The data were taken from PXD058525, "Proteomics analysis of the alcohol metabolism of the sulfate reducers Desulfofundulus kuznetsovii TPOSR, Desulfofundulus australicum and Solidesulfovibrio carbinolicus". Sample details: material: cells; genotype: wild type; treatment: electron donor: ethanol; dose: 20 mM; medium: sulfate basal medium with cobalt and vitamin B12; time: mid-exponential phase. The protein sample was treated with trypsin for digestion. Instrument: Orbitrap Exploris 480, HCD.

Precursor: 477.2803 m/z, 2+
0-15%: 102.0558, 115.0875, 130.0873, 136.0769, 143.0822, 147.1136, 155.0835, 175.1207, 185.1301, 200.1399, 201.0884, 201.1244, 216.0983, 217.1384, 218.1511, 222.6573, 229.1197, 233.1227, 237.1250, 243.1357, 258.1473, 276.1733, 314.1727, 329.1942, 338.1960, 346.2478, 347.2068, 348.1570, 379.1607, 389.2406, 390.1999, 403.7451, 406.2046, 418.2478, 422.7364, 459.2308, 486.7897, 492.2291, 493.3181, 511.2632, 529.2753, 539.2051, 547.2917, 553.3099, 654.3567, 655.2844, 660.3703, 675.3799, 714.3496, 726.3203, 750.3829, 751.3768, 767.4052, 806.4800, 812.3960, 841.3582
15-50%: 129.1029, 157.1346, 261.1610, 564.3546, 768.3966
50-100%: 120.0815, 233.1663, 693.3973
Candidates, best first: {"FIEAFKAK": "99%"}
Molecular formula: C47H72N10O11
Monoisotopic mass: 952.5382 Da
Mass error: +8.2 ppm
Intensity explained: 71%
Bond coverage: 7 of 7
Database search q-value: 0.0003
Stretches of unproven order: none
Matched peaks: 102.06 imm(E), 120.08 imm(F), 129.10 y1-H2O, 130.09 y1-NH3, 147.11 y1, 200.14 y2-H2O, 201.09 internal EA, 201.12 y2-NH3, 218.15 y2, 233.17 a2, 243.14 internal IE, 261.16 b2, 276.17 internal FK, 314.17 internal IEA, 338.20 y6-H2O++, 346.25 y3, 347.21 y6++, 348.16 internal EAF, 390.20 b3, 403.75 y7++, 418.25 internal AFKA, 493.32 y4, 564.35 y5, 675.38 y6-H2O, 693.40 y6, 806.48 y7